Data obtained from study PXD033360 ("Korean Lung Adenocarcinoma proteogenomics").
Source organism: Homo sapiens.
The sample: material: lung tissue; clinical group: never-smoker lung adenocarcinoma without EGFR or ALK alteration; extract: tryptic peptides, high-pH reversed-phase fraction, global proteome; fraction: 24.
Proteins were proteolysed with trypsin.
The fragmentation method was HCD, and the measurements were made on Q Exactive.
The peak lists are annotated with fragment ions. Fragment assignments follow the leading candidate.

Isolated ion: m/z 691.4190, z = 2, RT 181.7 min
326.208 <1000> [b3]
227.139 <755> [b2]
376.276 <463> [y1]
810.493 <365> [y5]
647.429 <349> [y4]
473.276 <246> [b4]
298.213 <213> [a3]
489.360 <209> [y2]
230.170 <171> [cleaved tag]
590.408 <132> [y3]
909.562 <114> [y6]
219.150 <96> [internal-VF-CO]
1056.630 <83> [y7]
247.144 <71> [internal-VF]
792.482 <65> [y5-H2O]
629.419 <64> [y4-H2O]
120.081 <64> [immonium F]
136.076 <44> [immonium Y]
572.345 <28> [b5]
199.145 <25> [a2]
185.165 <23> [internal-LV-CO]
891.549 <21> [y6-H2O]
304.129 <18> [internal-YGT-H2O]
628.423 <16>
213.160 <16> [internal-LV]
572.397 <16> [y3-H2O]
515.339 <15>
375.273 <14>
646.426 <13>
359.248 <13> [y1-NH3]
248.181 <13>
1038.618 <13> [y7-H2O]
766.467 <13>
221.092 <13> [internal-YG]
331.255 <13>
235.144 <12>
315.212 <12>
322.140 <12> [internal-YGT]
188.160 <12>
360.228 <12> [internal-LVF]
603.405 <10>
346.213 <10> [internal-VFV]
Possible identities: {"[+42.0106]-ALVFVYGTLK[+229.1629]": "99%"}
Mass error: +1.1 ppm
Explained intensity: 97%
Bond coverage: 8 of 9
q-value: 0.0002
Protein's organism: Homo sapiens